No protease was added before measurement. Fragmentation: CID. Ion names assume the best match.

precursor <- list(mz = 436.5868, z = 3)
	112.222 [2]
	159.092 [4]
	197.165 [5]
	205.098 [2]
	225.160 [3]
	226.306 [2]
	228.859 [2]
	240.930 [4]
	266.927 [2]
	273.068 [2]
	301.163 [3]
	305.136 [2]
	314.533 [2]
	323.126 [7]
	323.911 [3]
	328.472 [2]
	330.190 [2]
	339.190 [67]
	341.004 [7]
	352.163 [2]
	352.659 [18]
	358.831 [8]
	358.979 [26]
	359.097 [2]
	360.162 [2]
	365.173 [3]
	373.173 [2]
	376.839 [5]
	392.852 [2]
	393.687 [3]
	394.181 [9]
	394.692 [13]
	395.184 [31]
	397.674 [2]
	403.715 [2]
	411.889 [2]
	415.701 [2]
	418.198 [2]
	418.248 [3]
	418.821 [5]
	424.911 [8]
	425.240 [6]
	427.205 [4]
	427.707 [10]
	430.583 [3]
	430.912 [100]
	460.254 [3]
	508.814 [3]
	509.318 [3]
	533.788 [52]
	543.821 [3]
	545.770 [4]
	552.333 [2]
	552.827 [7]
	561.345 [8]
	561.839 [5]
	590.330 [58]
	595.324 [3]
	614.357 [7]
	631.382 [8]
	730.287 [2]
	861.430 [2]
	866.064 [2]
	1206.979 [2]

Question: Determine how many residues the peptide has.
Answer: Residues: 10.

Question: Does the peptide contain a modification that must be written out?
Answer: No, nothing to report.

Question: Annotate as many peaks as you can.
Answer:
159.092	imm. W
205.098	y1+
225.160	b2-NH3+
339.190	y5++
403.715	y6++
430.583	p-H2O+++
430.912	p-NH3+++
460.254	y7++
508.814	b8++
509.318	b8++ 13C
533.788	y8++
543.821	b9-NH3++
552.333	b9++
590.330	y9++
614.357	b5-NH3+
631.382	b5+

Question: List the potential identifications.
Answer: KIFLETRKSW
Certainty: 0.99
Close rivals: -

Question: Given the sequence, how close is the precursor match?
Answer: The m/z should be 436.5872 in theory, so the error is -0.9 ppm.

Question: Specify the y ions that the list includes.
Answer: y1, y5, y6, y7, y8 and y9.

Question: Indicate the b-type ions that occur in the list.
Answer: b5, b8 and b9.

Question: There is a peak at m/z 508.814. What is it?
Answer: m/z 508.814 represents b8++, namely the first 8 residues (KIFLETRK), charge 2+.